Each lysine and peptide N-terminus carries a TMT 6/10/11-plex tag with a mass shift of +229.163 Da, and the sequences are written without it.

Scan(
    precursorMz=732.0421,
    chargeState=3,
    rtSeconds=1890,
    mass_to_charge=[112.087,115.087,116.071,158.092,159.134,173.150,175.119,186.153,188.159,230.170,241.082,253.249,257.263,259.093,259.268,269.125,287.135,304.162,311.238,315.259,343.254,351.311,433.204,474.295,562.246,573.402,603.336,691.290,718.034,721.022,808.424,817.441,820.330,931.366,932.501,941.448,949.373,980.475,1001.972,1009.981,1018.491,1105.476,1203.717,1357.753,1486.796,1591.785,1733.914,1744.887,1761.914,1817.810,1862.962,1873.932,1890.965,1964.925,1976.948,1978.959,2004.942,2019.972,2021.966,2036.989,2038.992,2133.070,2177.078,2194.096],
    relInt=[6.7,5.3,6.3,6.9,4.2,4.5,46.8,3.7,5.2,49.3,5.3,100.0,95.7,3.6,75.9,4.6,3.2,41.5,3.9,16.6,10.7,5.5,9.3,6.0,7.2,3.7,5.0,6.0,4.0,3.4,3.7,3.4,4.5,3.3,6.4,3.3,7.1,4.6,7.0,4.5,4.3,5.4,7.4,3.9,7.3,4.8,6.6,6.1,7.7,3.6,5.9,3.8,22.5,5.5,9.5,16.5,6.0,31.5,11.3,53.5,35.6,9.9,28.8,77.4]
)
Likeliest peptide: LMEKEREEEEEER, 99%
Mods: only the fixed ones
Mass error: +2.5 ppm
Organism: Pisum sativum
Fragment annotation: 112.087 imm R-NH3 | 158.092 y1-NH3 | 175.119 y1 | 230.170 tag ion | 287.135 y2-NH3 | 304.162 y2 | 315.259 a1 | 343.254 b1 | 433.204 y3 | 474.295 b2 | 562.246 y4 | 603.336 b3 | 691.290 y5 | 808.424 b9-NH3(2+) | 820.330 y6 | 931.366 y7-H2O | 949.373 y7 | 1105.476 y8 | 1357.753 b7-NH3 | 1486.796 b8-NH3 | 1591.785 y10 | 1733.914 a10 | 1744.887 b10-NH3 | 1761.914 b10 | 1862.962 a11 | 1873.932 b11-NH3 | 1890.965 b11 | 2194.096 precursor

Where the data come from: Sample organism: Lathyrus oleraceus subsp. oleraceus. Conditions of this sample: material: seed protein isolate. Proteolysis was carried out with trypsin. Mass spectrometer used: Q Exactive.